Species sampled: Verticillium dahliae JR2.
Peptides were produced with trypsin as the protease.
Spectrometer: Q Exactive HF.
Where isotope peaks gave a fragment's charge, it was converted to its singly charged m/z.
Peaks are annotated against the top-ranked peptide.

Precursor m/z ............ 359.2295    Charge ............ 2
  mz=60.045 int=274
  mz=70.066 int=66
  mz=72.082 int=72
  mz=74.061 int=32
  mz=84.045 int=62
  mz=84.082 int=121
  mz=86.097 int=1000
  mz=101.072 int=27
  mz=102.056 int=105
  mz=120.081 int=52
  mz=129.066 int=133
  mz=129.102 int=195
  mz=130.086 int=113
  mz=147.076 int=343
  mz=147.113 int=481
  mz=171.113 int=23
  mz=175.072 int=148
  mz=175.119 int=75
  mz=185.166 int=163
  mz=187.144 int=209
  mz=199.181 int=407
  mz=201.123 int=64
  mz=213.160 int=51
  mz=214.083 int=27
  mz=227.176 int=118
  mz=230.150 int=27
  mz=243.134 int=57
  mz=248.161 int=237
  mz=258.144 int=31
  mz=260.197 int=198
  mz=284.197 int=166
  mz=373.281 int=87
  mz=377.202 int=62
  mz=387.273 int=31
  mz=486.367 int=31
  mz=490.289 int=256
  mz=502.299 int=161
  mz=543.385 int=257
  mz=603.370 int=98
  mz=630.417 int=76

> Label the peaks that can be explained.
| m/z | ion |
|---|---|
| 86.097 | Imm-L/I |
| 147.113 | y1 |
| 199.181 | internal LL-CO |
| 147.076 | a2 |
| 60.045 | a1 |
| 543.385 | y5 |
| 260.197 | y2 |
| 129.102 | y1-H2O |
| 284.197 | internal GLL |
| 175.072 | b2 |
| 84.082 | Imm-K-NH3 |
| 227.176 | internal LL |
| 130.086 | y1-NH3 |
| 373.281 | y3 |
| 630.417 | y6 |
| 486.367 | y4 |
| 258.144 | internal SGL |
| 214.083 | b3-H2O |
| 171.113 | internal GL |

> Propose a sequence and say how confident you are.
SSGLLLK
Estimated probability: 99%

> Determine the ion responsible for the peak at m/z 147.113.
The peak at m/z 147.113 belongs to y1, i.e. the last residue (K), charge 1+.